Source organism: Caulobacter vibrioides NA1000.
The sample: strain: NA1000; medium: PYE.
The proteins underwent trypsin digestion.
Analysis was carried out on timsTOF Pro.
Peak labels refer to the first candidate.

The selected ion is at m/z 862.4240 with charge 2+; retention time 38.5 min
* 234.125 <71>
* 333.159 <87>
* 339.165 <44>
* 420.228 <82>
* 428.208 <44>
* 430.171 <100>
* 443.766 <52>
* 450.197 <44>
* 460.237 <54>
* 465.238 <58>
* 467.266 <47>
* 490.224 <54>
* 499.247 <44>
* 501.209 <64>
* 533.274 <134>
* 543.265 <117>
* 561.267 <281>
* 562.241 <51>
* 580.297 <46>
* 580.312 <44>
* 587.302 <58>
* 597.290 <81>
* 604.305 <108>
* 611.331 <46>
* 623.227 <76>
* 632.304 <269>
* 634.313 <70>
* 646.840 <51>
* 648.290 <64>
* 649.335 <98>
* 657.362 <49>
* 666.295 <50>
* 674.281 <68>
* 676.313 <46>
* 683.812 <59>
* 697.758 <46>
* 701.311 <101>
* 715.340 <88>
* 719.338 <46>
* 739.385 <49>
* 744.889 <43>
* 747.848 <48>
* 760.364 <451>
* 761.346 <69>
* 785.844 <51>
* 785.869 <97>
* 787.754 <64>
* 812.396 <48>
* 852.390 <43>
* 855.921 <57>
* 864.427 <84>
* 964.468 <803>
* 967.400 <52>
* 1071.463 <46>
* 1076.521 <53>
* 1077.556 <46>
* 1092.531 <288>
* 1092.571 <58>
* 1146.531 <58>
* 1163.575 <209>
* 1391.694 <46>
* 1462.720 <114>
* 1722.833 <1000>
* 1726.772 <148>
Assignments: 580.312: y4, 964.468: y8, 1092.531: y9 +Q, 1163.575: y10 +A, 1391.694: y12 +DL, 1462.720: y13 +A, 333.159: b4, 561.267: b6 +DL, 632.304: b7 +A, 760.364: b8 +Q, 634.313: y5-NH3, 1146.531: y10-NH3, 430.171: b5-H2O, 543.265: b6-H2O, 234.125: a3, 533.274: a6
ID: GGFADLAQPESAEIYR (90%)
PTMs: none; Chemical formula: C76H114N20O26; Theoretical neutral mass: 1722.8213 Da; From protein: Glycosyltransferase (CCNA_00792, A0A0H3C4M0); Residues: 317-332; Organism: Caulobacter vibrioides; Residues the ladder does not order: G1-F3, D5-L6, P9-A12, E13-R16